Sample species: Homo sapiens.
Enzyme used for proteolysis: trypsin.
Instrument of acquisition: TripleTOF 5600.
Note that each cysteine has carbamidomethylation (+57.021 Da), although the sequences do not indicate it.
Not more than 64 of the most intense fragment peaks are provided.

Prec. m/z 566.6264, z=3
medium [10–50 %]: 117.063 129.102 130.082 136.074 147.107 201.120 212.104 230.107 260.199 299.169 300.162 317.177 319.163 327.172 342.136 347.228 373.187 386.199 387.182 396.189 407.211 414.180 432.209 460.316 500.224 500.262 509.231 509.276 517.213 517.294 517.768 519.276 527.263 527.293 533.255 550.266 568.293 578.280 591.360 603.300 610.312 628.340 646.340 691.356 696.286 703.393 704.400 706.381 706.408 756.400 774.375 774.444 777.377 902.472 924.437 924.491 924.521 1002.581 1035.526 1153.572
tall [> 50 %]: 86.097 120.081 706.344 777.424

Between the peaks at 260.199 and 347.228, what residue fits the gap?
Delta = 87.029; match: serine (S) (residue mass 87.032).

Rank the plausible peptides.
SGSLSLTQFADMISLK (confidence 0.99)

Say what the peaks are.
86.097 (imm. L/I), 120.081 (imm. F), 129.102 (y1-H2O), 260.199 (y2), 327.172 (b4-H2O), 347.228 (y3), 432.209 (b5), 460.316 (y4), 517.768 (y9-H2O(2+)), 568.293 (y10-H2O(2+)), 591.360 (y5), 628.340 (b7-H2O), 646.340 (b7), 706.381 (y6), 756.400 (b8-H2O), 777.424 (y7), 924.491 (y8), 1035.526 (y9-NH3), 1153.572 (y10)

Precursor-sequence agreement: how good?
Error -7.8 ppm vs. calculated m/z 566.6308.

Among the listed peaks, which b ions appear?
b5 and b7.

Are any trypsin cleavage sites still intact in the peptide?
None present.

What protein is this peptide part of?
Desmoplakin (DSP, P15924), residues 2549 to 2564.